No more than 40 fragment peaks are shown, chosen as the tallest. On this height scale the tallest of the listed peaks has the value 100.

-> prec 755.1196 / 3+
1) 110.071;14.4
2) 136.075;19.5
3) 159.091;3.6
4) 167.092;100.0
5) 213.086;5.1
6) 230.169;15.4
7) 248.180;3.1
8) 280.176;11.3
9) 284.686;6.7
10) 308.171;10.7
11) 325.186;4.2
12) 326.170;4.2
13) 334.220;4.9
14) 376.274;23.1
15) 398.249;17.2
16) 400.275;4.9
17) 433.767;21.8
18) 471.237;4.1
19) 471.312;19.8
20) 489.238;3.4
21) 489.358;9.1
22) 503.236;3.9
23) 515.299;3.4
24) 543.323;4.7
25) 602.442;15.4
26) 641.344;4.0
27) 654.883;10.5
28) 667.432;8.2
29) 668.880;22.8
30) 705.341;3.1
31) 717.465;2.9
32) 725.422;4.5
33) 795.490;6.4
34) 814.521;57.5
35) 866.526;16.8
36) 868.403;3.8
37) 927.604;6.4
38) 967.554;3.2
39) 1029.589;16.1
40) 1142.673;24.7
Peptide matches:
  [+229.1629]-GLAPVQAYLH[+57.0215]IPDIIK[+229.1629]	fairly high
Mods: a TMT 6/10/11-plex tag on the N-terminus, carbamidomethylation on H10 and a TMT 6/10/11-plex tag on K16; Chemical formula: C101[13C]8H177N23[15N]2O26; Monoisotopic mass: 2262.3506 Da; Error: -6.0 ppm; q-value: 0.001
What each peak is: 110.071 = H immonium; 136.075 = Y immonium; 213.086 = int. PD; 230.169 = cleaved tag; 280.176 = int. LH[+57.0215]-CO; 308.171 = int. LH[+57.0215]; 325.186 = int. PVQ; 326.170 = int. IPD; 376.274 = y1; 400.275 = b2; 471.237 = int. YLH[+57.0215]; 471.312 = b3; 489.358 = y2; 602.442 = y3; 667.432 = b5; 668.880 = b10 2+; 717.465 = y4; 725.422 = b11 2+; 795.490 = b6; 814.521 = y5; 866.526 = b7; 927.604 = y6; 1029.589 = b8; 1142.673 = b9

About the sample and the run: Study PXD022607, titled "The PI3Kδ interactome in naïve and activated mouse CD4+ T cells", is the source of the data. The material is from Mus musculus. Recorded for this sample: material: CD4+ T cell blasts; extract: streptavidin affinity purification; mixed: p110δ-AviTag vs control pull-down, unstimulated vs TCR-stimulated. Cleaved with trypsin. The mass spectrometer used was Q Exactive Plus, with HCD as the fragmentation method.